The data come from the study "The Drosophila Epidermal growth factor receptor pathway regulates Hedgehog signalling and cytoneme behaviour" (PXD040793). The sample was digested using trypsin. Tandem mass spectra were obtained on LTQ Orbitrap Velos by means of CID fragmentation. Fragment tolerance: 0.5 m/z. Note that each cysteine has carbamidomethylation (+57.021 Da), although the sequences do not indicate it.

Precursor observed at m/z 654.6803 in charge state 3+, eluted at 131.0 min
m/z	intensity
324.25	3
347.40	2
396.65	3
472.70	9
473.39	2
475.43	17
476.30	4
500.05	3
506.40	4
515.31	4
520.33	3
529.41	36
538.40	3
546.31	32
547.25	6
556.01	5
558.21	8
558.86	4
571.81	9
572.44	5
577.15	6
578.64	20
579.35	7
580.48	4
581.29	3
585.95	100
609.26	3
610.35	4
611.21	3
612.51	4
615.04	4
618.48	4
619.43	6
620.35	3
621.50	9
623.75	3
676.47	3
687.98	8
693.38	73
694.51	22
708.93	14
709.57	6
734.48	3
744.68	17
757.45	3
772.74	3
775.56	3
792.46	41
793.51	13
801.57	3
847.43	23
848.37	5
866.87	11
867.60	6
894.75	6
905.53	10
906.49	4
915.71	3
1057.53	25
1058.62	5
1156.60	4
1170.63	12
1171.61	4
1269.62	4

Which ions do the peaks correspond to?
475.43 y(3) +NWR, 546.31 y(4) +A, 693.38 y(5) +F, 792.46 y(6) +V, 905.53 y(7) +I, 615.04 y(10)++ +LPL, 734.48 b(6), 847.43 b(7) +L, 472.70 b(8)++ +P, 1057.53 b(9) +L, 529.41 b(9)++, 1170.63 b(10) +I, 585.95 b(10)++, 1269.62 b(11) +V, 708.93 b(12)++ +F, 744.68 b(13)++ +A, 801.57 b(14)++ +N, 547.25 y(4) isotope, 694.51 y(5) isotope, 793.51 y(6) isotope, 848.37 b(7) isotope, 906.49 y(7) isotope, 1058.62 b(9) isotope, 1171.61 b(10) isotope

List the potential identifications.
1. DFGREELPLIVFANWR [99%]

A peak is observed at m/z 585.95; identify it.
m/z 585.95 is assigned as b(10)++, that is, the first 10 residues (DFGREELPLI), charge 2+.

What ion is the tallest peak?
The peak at m/z 585.95 belongs to b(10)++, i.e. the first 10 residues (DFGREELPLI), charge 2+.